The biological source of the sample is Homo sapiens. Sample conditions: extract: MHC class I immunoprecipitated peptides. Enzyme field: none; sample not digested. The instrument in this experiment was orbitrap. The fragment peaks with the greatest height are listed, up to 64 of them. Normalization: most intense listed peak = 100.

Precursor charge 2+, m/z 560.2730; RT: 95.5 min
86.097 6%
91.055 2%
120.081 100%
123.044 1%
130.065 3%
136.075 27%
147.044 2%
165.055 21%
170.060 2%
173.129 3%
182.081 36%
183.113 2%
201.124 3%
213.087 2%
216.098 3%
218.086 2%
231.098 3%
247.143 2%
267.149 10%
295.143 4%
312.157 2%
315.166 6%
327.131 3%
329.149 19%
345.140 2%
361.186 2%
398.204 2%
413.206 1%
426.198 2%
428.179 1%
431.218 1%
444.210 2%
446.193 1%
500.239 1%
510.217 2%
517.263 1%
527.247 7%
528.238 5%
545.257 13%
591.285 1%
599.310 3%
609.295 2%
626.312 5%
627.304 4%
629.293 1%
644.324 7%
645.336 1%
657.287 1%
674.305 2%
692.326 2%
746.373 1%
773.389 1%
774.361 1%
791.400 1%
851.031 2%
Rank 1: VTETNVFFY
Estimated confidence: 0.99
Modified residues: none
Calculated mass: 1118.5284 Da
Precursor error: +2.7 ppm
Matched intensity: 81%
Bond coverage: 6 of 8
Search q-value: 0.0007
Protein: Protein transport protein Sec24C (SEC24C, P53992)
Organism: Homo sapiens
Observed mass: 1118.531 Da
Peak annotations: 120.081 imm. F, 136.075 imm. Y, 173.129 a2, 182.081 y1, 183.113 b2-H2O, 201.124 b2, 213.087 internal TE-H2O, 216.098 internal TN, 231.098 internal TE, 247.143 internal VF, 267.149 internal FF-CO, 295.143 internal FF, 312.157 b3-H2O, 315.166 internal TNV, 327.131 internal ETN-H2O, 329.149 y2, 345.140 internal ETN, 361.186 internal NVF, 413.206 b4-H2O, 431.218 b4, 444.210 internal ETNV, 517.263 a5, 527.247 b5-H2O, 528.238 b5-NH3, 545.257 b5, 626.312 b6-H2O, 627.304 b6-NH3, 644.324 b6, 773.389 b7-H2O, 774.361 b7-NH3, 791.400 b7